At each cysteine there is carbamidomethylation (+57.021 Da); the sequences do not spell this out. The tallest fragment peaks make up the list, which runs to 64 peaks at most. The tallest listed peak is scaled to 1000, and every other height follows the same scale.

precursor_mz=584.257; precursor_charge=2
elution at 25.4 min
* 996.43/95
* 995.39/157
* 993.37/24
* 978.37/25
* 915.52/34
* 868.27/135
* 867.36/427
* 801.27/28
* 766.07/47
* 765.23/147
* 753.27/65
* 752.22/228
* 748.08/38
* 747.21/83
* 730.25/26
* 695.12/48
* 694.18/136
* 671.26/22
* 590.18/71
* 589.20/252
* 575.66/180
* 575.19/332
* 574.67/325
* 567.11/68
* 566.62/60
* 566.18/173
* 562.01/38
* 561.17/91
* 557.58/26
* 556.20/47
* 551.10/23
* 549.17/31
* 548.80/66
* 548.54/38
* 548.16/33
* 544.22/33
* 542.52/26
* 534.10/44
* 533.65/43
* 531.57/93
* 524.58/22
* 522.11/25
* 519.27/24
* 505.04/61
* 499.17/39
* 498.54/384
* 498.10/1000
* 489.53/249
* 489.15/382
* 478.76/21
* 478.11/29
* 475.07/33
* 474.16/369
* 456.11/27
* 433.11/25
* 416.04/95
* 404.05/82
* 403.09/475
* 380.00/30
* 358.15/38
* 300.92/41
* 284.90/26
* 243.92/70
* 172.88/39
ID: TAQDYDAPMR - very strong, 99%
Modifications: none | Formula: C48H74N14O18S | Calculated monoisotopic mass: 1166.5026 Da | Matched intensity: 66% | Observed mass: 1166.499 Da
Peak identities:
ion	m/z
y3	403.09
y3 13C	404.05
b4	416.04
y4-H2O	456.11
y4	474.16
y4 13C	475.07
y8-H2O++	489.15
y8++	498.10
y9++	533.65
b5-H2O	561.17
b5-H2O 13C	562.01
parent-H2O++	575.19
y5	589.20
y5 13C	590.18
b6	694.18
b6 13C	695.12
b7-H2O	747.21
b7-H2O 13C	748.08
y6	752.22
y6 13C	753.27
b7	765.23
b7 13C	766.07
y7	867.36
y7 13C	868.27
y8-NH3	978.37
b9	993.37
y8	995.39
y8 13C	996.43

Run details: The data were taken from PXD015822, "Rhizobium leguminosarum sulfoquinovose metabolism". The sample was prepared from Rhizobium cf. leguminosarum. The study examines how Rhizobium leguminosarum metabolises sulfoquinovose by comparing whole-cell proteomes of cultures grown with and without sulfoquinovose. Five biological replicates per growth condition were analysed by label-free quantification. Recorded for this sample: material: whole cell lysate; treatment: sulfoquinovose. Enzyme used for proteolysis: trypsin. The spectra come from LTQ Orbitrap Elite, and fragmentation was by CID. Fragment tolerance: 0.5 m/z.